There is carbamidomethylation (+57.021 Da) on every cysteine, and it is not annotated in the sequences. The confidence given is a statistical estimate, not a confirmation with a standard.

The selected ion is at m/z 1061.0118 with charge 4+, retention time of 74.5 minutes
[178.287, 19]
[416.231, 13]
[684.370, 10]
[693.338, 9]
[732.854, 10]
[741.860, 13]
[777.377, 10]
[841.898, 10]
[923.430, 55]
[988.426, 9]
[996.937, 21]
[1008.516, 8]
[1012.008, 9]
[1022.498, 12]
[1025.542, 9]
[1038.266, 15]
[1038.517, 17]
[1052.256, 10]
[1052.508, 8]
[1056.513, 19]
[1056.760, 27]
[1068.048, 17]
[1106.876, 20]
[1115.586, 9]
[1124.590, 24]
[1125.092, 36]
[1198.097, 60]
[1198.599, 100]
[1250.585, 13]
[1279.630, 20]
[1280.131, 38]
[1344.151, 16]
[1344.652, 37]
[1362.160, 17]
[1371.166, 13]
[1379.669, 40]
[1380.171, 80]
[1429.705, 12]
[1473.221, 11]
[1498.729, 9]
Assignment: QSEEQISMVILEANAHQLLLPTDDEGQNNVTENYFLH isolated at M+1 (confidence 0.60) or anything else (confidence 0.40)
Precursor neutral mass: 4240.018 Da (M+1 peak)
Peak assignments: 416.231 y3 | 693.338 y5 | 923.430 y7 | 1022.498 y8 | 1250.585 y10 | 996.937 y17²⁺ | 1068.048 b19²⁺ | 1124.590 b20²⁺ | 988.426 y17-NH3²⁺ | 1115.586 b20-H2O²⁺ | 1056.513 precursor-NH3⁴⁺ | 1056.760 precursor-NH3⁴⁺ 13C | 1125.092 b20²⁺ 13C

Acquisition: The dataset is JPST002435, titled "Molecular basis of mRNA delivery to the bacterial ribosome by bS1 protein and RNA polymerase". organism=Escherichia coli. Sample details: fraction: peptide SEC fraction 5. Digestion protease: trypsin. Fragmentation was carried out by HCD, with Orbitrap Fusion Lumos as the instrument.